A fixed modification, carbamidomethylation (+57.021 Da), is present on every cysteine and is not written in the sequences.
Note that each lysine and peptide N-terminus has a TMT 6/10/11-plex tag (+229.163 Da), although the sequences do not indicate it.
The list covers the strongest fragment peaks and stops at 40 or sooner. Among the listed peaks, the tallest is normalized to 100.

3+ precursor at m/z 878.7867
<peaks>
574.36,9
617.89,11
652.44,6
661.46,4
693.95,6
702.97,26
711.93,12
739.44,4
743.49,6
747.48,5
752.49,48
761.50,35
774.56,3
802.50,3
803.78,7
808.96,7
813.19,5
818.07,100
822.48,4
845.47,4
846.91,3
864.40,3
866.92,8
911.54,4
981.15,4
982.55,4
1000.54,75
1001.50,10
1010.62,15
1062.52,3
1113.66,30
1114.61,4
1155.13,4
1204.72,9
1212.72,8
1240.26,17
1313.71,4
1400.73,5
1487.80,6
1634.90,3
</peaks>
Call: SNQPSPAVHSSTVIPTGAYGQVAH (prob. 99%)
Modifications: only the fixed ones; Chemical formula: C112[13C]4H181N32[15N]O37; Theoretical neutral mass: 2633.3401 Da; Precursor mass error: -0.7 ppm; Matched intensity: 92%; Bond coverage: 15 of 23; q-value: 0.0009; Protein: Protein TANC2 (TANC2, Q9HCD6); Protein's organism: Homo sapiens; Neutral mass: 2633.338 Da; Termini: one end was not made by the enzyme; Residues the ladder does not order: S1-S5, P6-A7, G17-Y19, G20-Q21
Peak identities:
<peaks>
574.36,9 = b9^2
617.89,11 = b10^2
652.44,6 = n/a
661.46,4 = b11^2
693.95,6 = n/a
702.97,26 = b12-H2O^2
711.93,12 = b12^2
739.44,4 = n/a
743.49,6 = b5
747.48,5 = n/a
752.49,48 = b13-H2O^2
761.50,35 = b13^2
774.56,3 = n/a
802.50,3 = y8
803.78,7 = n/a
808.96,7 = b14-H2O^2
813.19,5 = y16^2
818.07,100 = b14^2
822.48,4 = b6-H2O
845.47,4 = n/a
846.91,3 = n/a
864.40,3 = n/a
866.92,8 = b15^2
911.54,4 = b7
981.15,4 = n/a
982.55,4 = y10-H2O
1000.54,75 = y10
1001.50,10 = y10+i
1010.62,15 = b8
1062.52,3 = b19^2
1113.66,30 = y11
1114.61,4 = y11+i
1155.13,4 = b21^2
1204.72,9 = b22^2
1212.72,8 = y12
1240.26,17 = b23^2
1313.71,4 = y13
1400.73,5 = y14
1487.80,6 = y15
1634.90,3 = b14
</peaks>

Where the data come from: The sample under study is from Homo sapiens. Sample conditions: run type: fraction series; strain: Jurkat; material: cells; health: T-cell acute lymphoblastic leukemia cell line; time: 4 hours; tmt channels: vehicle (DMSO) x3, ALV1 1 µM, ALV2 1 µM; fraction: 22. enzyme=trypsin. Instrument = Orbitrap Fusion Lumos; fragmentation = CID. Low-resolution MS/MS; allow 0.5 m/z on fragment masses.